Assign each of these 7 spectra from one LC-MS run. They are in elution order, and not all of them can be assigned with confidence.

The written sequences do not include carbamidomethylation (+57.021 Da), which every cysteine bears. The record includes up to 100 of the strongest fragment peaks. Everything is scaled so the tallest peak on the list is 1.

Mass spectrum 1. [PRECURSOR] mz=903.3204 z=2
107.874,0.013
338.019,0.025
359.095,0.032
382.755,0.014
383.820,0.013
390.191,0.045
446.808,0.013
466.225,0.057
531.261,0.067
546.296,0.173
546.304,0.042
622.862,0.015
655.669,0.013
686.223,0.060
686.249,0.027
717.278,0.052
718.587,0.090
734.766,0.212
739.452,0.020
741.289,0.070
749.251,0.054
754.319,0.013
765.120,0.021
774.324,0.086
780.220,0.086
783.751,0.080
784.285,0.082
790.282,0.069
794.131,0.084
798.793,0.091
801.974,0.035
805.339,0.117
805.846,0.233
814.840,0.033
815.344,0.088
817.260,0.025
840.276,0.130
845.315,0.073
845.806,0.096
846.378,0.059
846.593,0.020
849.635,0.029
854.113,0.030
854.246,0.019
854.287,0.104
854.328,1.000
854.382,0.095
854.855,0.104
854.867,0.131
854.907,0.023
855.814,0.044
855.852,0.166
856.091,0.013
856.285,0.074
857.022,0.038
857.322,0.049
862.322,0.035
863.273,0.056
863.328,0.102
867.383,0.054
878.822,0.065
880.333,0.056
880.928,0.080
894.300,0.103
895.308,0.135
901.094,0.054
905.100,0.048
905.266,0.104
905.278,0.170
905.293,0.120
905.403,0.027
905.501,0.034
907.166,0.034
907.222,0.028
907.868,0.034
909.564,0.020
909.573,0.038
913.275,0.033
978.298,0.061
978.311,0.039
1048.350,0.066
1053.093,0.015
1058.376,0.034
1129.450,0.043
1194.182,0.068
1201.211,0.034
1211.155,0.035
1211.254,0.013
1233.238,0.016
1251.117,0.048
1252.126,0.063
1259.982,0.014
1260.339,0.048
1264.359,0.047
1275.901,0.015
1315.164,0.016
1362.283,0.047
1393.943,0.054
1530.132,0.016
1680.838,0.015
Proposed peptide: (pyro)-QKPES(ph)DDDS(ph)DRENK, confident
Mods: cyclisation to pyroglutamate on the N-terminus, phosphorylation on S5 and phosphorylation on S9
Monoisotopic mass: 1804.6190 Da
Precursor neutral mass: 1804.626 Da
Ions assigned: 854.328 (precursor-H3PO4++) | 734.766 (y12-H3PO4++) | 546.296 (y4) | 894.300 (precursor-H2O++) | 783.751 (y12++) | 466.225 (b4) | 863.273 (b7) | 880.333 (b8-H3PO4) | 1260.339 (b10) | 390.191 (y3) | 978.311 (b8) | 1058.376 (y8) | 686.249 (y11-H3PO4++)

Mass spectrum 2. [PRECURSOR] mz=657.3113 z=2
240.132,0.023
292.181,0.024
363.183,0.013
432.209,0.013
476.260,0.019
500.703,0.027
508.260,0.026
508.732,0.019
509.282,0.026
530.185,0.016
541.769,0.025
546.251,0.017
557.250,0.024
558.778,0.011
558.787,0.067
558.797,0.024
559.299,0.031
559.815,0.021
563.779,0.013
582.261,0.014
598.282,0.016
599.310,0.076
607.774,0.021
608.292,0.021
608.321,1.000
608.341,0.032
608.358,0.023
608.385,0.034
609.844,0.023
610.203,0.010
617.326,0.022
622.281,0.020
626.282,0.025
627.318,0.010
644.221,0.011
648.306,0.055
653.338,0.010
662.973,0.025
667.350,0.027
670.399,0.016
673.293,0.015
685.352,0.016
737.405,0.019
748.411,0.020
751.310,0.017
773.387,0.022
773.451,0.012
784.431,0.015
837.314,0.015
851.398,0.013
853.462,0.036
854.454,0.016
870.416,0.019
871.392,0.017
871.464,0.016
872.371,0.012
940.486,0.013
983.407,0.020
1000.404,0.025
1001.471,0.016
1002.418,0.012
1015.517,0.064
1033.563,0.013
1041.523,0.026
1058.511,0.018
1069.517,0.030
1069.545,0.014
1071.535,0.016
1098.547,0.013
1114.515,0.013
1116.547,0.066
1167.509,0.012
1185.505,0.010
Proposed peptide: VTLEARNSS(ph)EK, tentative or VTLEARNS(ph)SEK, tentative
Positional isomers that this scan does not fully resolve.
Precursor neutral mass: 1312.608 Da
Ions assigned, assuming the first: 608.321 (precursor-H3PO4++) | 558.787 (y10-H3PO4++) | 1116.547 (y10-H3PO4) | 1015.517 (y9-H3PO4) | 648.306 (precursor-H2O++) | 853.462 (b8-H2O) | 1069.517 (b10-H3PO4) | 500.703 (y8++) | 508.260 (y9-H3PO4++) | 1000.404 (y8) | 557.250 (y9++) | 773.387 (y7-H3PO4) | 607.774 (y10++) | 546.251 (y5-H3PO4) | 530.185 (y4) | 670.399 (b6) | 871.464 (b8) | 784.431 (b7) | 940.486 (b9-H3PO4) | 432.209 (y4-H3PO4) | 1167.509 (b10) | 644.221 (y5)

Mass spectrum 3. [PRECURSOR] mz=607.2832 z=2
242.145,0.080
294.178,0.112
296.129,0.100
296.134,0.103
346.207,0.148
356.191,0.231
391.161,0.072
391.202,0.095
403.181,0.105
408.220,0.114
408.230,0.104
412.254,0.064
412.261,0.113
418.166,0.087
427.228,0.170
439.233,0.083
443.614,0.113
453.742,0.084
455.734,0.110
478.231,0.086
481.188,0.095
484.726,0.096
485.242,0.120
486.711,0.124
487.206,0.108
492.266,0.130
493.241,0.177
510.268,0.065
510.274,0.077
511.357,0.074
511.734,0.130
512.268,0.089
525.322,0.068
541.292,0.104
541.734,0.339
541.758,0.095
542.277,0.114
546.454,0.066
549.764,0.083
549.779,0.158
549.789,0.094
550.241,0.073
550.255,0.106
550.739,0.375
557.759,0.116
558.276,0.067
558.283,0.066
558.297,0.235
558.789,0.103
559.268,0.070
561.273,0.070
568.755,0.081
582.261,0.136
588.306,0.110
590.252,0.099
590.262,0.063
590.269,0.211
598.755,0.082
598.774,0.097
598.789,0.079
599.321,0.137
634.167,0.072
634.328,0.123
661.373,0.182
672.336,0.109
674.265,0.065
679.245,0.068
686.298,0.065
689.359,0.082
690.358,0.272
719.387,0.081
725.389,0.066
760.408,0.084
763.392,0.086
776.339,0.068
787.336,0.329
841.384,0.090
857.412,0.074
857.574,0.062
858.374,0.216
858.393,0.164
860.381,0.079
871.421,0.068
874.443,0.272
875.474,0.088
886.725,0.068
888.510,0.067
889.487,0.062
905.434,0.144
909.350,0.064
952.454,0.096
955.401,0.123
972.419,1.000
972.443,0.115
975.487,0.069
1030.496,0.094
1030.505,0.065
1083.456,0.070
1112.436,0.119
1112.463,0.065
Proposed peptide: LQNAT(ph)PTNFK, tentative or LQNATPT(ph)NFK, tentative
Positional isomers that this scan does not fully resolve.
Precursor neutral mass: 1212.552 Da
Ions assigned, assuming the first: 972.419 (y8) | 550.739 (y9++) | 541.734 (y9-H2O++) | 787.336 (y6) | 874.443 (y8-H3PO4) | 558.297 (precursor-H3PO4++) | 356.191 (b3) | 858.374 (y7) | 427.228 (b4) | 486.711 (y8++) | 955.401 (y8-NH3) | 408.220 (y3) | 294.178 (y2) | 588.306 (y5-H2O) | 598.774 (precursor-NH3++) | 391.202 (y3-NH3) | 760.408 (y7-H3PO4) | 689.359 (y6-H3PO4) | 242.145 (b2) | 1083.456 (y9-NH3) | 510.268 (b5-H3PO4)

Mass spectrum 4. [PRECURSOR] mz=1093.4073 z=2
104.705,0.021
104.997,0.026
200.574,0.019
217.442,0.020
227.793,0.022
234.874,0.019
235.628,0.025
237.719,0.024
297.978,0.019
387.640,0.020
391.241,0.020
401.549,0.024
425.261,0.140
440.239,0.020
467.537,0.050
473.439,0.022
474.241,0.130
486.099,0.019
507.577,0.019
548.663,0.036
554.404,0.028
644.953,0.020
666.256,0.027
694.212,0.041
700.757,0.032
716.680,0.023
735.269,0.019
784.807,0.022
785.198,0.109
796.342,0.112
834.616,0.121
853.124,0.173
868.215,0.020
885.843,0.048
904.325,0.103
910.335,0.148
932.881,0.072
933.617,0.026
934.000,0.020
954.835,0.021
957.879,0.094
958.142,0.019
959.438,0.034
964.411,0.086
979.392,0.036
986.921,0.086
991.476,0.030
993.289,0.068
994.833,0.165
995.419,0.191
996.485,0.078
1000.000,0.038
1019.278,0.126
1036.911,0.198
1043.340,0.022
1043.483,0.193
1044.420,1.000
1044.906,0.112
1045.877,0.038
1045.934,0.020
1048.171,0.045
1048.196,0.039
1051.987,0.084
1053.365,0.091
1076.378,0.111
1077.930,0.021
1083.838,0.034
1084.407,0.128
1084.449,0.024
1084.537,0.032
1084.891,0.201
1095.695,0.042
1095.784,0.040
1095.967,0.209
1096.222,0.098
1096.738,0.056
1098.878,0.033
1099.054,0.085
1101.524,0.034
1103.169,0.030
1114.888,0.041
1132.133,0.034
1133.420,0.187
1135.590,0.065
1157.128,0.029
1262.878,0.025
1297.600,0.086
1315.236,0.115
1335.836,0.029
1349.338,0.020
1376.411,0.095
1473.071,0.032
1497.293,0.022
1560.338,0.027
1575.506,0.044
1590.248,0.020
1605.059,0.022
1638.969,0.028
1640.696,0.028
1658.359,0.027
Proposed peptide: HQQDS(ph)DLSAACS(ph)DADLHR, fairly confident
Mods: phosphorylation on S5 and phosphorylation on S12
Monoisotopic mass: 2184.7933 Da
Precursor neutral mass: 2184.800 Da
Ions assigned: 1044.420 (precursor-H3PO4++) | 1084.891 (precursor-NH3++) | 1133.420 (b10) | 425.261 (y3) | 1084.407 (precursor-H2O++) | 904.325 (b7) | 1053.365 (y8) | 964.411 (b9-H3PO4) | 1297.600 (y12-H3PO4) | 1575.506 (b13)

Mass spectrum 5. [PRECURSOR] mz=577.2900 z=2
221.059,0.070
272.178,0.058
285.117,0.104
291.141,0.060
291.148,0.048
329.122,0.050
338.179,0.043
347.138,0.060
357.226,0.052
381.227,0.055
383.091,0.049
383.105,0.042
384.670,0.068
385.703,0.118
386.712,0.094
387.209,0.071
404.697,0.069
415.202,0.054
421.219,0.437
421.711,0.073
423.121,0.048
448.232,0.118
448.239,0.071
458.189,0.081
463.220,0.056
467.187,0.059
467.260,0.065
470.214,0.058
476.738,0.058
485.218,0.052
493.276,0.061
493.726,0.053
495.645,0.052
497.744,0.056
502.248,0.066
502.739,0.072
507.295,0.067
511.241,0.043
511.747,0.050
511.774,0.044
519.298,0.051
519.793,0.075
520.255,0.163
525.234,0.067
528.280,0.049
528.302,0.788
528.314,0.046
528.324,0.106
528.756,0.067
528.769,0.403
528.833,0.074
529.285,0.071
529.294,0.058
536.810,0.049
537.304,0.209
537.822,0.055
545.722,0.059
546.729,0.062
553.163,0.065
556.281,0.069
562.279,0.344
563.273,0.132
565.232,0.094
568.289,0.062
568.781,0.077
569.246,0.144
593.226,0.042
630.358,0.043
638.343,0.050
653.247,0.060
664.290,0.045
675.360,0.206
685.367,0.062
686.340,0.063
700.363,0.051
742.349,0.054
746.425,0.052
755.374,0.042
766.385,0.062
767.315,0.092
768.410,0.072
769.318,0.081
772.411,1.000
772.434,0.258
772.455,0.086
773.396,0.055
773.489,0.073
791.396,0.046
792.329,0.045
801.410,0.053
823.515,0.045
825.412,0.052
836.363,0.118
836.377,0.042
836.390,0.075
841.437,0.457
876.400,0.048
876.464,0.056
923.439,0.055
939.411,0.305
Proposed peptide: RLSS(ph)QDVLR, tentative or RLS(ph)SQDVLR, doubtful
Positional isomers that this scan does not fully resolve.
Precursor neutral mass: 1152.565 Da
Ions assigned, assuming the first: 528.302 (precursor-H3PO4++) | 767.315 (b6) | 568.781 (precursor-NH3++) | 768.410 (b7-H3PO4) | 568.289 (precursor-H2O++) | 357.226 (b3) | 630.358 (y5)

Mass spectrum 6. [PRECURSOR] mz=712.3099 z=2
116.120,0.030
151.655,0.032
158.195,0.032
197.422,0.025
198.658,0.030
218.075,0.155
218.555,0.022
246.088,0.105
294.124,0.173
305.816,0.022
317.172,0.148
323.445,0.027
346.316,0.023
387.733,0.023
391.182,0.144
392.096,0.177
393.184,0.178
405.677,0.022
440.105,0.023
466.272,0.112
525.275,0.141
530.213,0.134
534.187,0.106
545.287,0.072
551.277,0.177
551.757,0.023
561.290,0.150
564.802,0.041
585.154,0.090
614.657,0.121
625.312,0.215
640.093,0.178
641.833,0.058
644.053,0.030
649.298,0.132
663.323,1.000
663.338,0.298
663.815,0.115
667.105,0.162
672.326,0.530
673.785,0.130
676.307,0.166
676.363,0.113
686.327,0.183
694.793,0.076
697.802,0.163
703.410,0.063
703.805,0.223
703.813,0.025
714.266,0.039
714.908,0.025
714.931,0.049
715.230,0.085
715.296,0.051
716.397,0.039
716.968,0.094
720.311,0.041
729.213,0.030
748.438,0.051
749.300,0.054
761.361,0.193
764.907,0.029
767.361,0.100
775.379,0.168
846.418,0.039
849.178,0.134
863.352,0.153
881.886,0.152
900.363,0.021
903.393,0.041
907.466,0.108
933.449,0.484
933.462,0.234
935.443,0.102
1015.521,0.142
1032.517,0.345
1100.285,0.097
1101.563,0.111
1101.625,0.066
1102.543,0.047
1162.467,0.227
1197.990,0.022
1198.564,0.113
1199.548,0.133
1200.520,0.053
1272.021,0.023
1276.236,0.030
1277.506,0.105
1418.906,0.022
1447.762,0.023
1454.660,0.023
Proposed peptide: S(ph)HSVSAVDGLEDK, fairly confident or SHS(ph)VSAVDGLEDK, doubtful
Positional isomers that this scan does not fully resolve.
Mods: phosphorylation on S1
Monoisotopic mass: 1422.6028 Da
Precursor neutral mass: 1422.605 Da
Ions assigned, assuming the first: 663.323 (precursor-H3PO4++) | 933.449 (y9) | 1032.517 (y10) | 1162.467 (b11) | 703.805 (precursor-NH3++) | 393.184 (b4-H3PO4) | 392.096 (b3) | 551.277 (y11-H2O++) | 294.124 (b3-H3PO4) | 775.379 (y7) | 676.307 (y6) | 561.290 (y5) | 391.182 (y3) | 1277.506 (b12) | 935.443 (b10-H3PO4) | 846.418 (y8) | 551.757 (y11-NH3++)

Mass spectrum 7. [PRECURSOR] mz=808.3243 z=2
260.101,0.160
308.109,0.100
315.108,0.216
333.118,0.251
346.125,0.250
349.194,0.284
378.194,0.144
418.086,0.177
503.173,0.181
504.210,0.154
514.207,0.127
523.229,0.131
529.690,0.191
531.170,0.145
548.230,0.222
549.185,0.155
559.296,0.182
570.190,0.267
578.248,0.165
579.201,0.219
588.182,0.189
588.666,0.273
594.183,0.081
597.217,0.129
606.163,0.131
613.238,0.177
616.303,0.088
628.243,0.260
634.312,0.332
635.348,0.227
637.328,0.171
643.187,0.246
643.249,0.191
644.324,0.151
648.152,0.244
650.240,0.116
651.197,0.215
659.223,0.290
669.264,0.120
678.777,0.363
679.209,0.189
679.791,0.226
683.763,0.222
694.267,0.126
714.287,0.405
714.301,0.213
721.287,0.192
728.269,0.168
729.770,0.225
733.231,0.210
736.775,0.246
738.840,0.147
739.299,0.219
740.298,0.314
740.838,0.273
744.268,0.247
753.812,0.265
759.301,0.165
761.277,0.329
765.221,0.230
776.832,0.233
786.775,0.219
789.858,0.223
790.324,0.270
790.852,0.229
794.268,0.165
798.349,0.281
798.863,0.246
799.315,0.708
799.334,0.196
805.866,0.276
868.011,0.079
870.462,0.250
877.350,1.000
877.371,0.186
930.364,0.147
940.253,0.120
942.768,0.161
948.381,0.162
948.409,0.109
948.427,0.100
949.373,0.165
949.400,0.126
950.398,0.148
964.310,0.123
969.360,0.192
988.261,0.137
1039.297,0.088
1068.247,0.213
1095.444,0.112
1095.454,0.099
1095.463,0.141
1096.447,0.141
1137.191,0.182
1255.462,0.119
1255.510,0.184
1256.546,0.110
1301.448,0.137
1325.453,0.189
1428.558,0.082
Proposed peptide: GMATCFAY(ph)GQTGSGK, fairly confident or GMATCFAYGQTGS(ph)GK, doubtful
Positional isomers that this scan does not fully resolve.
Mods: phosphorylation on Y8
Monoisotopic mass: 1614.6208 Da
Precursor neutral mass: 1614.634 Da
Ions assigned, assuming the first: 877.350 (y8) | 799.315 (precursor-H2O++) | 714.287 (y13++) | 678.777 (y12++) | 634.312 (y7) | 628.243 (y11++) | 548.230 (y10++) | 739.299 (b7) | 721.287 (b7-H2O) | 1325.453 (b12) | 503.173 (b5-H2O) | 948.381 (y9) | 260.101 (b3) | 930.364 (y9-H2O) | 964.310 (b8-H2O) | 1255.462 (y11) | 650.240 (b6-H2O) | 1095.454 (y10) | 616.303 (y7-H2O)

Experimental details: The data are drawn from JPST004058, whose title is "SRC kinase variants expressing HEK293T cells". The sample was taken from Homo sapiens. Enzyme: trypsin.